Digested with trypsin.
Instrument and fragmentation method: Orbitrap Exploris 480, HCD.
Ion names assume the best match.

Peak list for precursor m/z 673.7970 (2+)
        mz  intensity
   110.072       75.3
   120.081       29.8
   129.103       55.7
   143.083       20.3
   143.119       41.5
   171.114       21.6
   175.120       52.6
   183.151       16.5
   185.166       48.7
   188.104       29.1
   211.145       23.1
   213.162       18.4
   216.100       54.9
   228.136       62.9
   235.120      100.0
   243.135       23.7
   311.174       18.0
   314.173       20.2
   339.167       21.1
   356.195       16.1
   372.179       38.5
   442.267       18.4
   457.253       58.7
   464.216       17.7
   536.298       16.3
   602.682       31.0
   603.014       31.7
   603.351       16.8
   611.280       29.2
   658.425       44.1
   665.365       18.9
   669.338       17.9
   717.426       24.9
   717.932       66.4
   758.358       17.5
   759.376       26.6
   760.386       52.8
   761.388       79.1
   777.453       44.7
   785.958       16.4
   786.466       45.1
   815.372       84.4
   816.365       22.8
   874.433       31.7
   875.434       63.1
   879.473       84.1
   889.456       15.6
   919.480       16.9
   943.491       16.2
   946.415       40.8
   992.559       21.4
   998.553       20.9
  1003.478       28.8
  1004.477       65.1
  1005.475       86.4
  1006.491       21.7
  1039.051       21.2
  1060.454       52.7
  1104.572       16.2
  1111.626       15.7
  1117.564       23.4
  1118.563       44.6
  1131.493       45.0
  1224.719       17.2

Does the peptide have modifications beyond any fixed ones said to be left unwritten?
No, there is none to report.

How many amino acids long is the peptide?
The peptide has 12 residues.

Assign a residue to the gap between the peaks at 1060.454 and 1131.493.
The match is alanine (A): gap 71.039, residue mass 71.037.

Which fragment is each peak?
175.120 (y_1), 464.216 (y_4), 611.280 (y_5), 758.358 (y_6), 815.372 (y_7), 946.415 (y_8), 1060.454 (y_9), 1131.493 (y_10), 216.100 (b_2), 188.104 (a_2), 120.081 (F immonium)

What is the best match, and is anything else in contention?
  NTANMGFFSSDR	very high

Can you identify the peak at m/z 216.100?
Peak m/z 216.100 -> b_2: the first 2 residues (NT), charge 1+.

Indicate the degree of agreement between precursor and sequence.
From the calculated m/z, 673.7933, an error of +5.5 ppm follows.

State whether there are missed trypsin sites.
None were missed.